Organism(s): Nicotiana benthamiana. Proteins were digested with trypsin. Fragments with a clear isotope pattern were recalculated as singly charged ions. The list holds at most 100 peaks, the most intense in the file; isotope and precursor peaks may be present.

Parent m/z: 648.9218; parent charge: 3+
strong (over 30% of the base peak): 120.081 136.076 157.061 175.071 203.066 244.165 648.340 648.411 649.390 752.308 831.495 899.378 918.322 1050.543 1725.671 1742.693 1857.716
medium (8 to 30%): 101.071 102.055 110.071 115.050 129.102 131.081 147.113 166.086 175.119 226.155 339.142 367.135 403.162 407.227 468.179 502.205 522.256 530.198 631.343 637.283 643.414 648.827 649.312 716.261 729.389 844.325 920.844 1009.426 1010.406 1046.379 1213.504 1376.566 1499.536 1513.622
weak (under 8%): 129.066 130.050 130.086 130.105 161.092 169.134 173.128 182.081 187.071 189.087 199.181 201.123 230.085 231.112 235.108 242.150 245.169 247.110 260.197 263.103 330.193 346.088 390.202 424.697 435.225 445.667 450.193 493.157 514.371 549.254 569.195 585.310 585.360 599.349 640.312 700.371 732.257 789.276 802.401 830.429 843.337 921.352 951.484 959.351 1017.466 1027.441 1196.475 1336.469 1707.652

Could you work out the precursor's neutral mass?
It comes to 1943.744 Da, via (m/z − 1.00728) × 3.

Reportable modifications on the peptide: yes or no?
No, there is none to report.

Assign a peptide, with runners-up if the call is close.
1. SDGGDHYGEQFDDDYPK | high

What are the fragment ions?
147.113 (y1); 244.165 (y2); 407.227 (y3); 522.256 (y4); 637.283 (y5); 752.308 (y6); 899.378 (y7); 450.193 (y7^2); 1027.441 (y8); 1213.504 (y10); 1376.566 (y11); 1513.622 (y12); 843.337 (y14^2); 1742.693 (y15); 1857.716 (y16); 203.066 (b2); 569.195 (b6); 732.257 (b7); 789.276 (b8); 918.322 (b9); 1046.379 (b10); 129.102 (y1-18); 130.086 (y1-17); 226.155 (y2-18); 390.202 (y3-17); 1009.426 (y8-18); 1010.406 (y8-17); 1196.475 (y10-17); 1725.671 (y15-17); 920.844 (y16-17^2); 175.071 (a2); 115.050 (int(GG)); 187.071 (int(GE)); 235.108 (int(FD-28)); 263.103 (int(FD)); 346.088 (int(DDD)); 367.135 (int(GGDH)); 493.157 (int(FDDD)); 101.071 (imm Q); 102.055 (imm E); 110.071 (imm H); 120.081 (imm F); 136.076 (imm Y); 130.105 (y1-18+i); 245.169 (y2+i); 921.352 (y16-17^2+i)

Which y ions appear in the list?
y1, y2, y3, y4, y5, y6, y7, y8, y10, y11, y12, y14, y15 and y16.